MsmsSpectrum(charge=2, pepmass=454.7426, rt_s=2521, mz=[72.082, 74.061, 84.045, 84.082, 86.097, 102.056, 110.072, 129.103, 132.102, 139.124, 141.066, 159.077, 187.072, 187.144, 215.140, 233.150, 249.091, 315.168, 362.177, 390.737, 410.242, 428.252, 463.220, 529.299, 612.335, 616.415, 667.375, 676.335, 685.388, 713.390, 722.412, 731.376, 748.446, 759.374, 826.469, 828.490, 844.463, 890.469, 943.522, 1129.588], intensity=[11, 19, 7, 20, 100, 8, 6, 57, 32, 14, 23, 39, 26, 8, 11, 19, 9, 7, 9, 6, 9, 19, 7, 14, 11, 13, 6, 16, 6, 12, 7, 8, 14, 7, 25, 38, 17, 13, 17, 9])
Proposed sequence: GEKITM(+15.99)TI
Confidence: very strong
Lower-ranked matches: none
PTMs: oxidation on M6
Precursor mass error: +2.4 ppm
Matched intensity: 58%
Bond coverage: 6 of 7
Protein's organism: Homo sapiens
Measured neutral mass: 907.471 Da
Order not shown by the fragments: G1-E2
Fragment assignments:
86.097 imm(L/I)
159.077 a2
132.102 y1
187.072 b2
84.082 imm(K-17)
74.061 imm(T)
233.150 y2
428.252 b4
676.335 b6
529.299 b5
713.390 b7-64
612.335 b6-64
215.140 y2-18
249.091 internal-TM(+15.99)
362.177 y3-18
410.242 b4-18
102.056 imm(E)
84.045 imm(E-18)
315.168 b3
759.374 b7-18
463.220 y4-18
722.412 y6

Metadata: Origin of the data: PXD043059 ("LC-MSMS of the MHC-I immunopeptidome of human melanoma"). Organism: Homo sapiens. The study maps the MHC class I immunopeptidome of human melanoma to identify tumor antigens for immunotherapy. HLA class I-bound peptides were immunopurified and sequenced by LC-MS/MS, and the peptides were identified against sample-specific databases built from RNA-sequencing. The deposited runs come from several melanoma samples (cell lines or tumor tissues), each injected once or twice, with no treatment groups. Digestion protocol: none (no protease). MS instrument: orbitrap.